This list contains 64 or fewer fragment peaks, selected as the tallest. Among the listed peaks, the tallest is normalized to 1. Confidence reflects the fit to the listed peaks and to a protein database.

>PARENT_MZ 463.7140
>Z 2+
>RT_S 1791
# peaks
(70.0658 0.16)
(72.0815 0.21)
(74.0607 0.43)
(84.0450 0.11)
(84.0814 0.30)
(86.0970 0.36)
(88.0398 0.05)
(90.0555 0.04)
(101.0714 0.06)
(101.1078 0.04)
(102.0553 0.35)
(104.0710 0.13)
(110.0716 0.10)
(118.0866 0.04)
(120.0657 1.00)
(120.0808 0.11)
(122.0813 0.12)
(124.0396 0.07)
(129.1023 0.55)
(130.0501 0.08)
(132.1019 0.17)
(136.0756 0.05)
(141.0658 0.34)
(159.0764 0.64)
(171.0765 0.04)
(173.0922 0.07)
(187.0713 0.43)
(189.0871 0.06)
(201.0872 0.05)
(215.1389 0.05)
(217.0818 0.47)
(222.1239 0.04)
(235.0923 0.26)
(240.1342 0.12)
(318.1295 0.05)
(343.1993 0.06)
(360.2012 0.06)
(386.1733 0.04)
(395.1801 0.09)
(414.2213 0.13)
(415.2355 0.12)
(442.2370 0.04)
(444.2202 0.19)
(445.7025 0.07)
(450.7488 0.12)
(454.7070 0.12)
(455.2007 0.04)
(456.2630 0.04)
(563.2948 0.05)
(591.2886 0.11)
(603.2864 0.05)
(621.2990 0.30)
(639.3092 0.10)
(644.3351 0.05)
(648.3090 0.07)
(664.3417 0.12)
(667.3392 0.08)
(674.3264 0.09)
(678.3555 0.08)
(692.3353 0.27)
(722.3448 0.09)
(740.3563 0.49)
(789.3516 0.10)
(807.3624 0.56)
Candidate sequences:
#1 GETRFTDT, probability 0.99
Formula: C38H59N11O16 | Monoisotopic mass: 925.4141 Da | Error: -0.7 ppm | Organism: Homo sapiens | Observed mass: 925.413 Da
Peak assignments: 120.0657 = y1 +T; 235.0923 = y2 +D; 639.3092 = y5 +RFT; 740.3563 = y6 +T; 187.0713 = b2 +GE; 444.2202 = b4 +TR; 591.2886 = b5 +F; 692.3353 = b6 +T; 807.3624 = b7 +D; 102.0553 = y1-H2O; 217.0818 = y2-H2O; 318.1295 = y3-H2O; 621.2990 = y5-H2O; 722.3448 = y6-H2O; 674.3264 = b6-H2O; 789.3516 = b7-H2O; 395.1801 = b7-H2O++; 159.0764 = a2; 563.2948 = a5; 664.3417 = a6; 454.7070 = precursor-H2O++; 455.2007 = precursor-NH3++; 74.0607 = imm(T); 84.0450 = imm(E-H2O); 88.0398 = imm(D); 120.0808 = imm(F)

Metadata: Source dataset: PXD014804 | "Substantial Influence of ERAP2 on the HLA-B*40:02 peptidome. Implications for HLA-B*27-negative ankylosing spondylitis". Species of origin: Homo sapiens. Conditions of this sample: strain: HMy2.C1R transfected with HLA-B*40:02; material: B lymphoblastoid cells; extract: HLA class I-bound peptides (W6/32 immunoaffinity, acid elution). These peptides were analyzed without prior protease digestion. Precursors were fragmented using HCD; instrument: Q Exactive.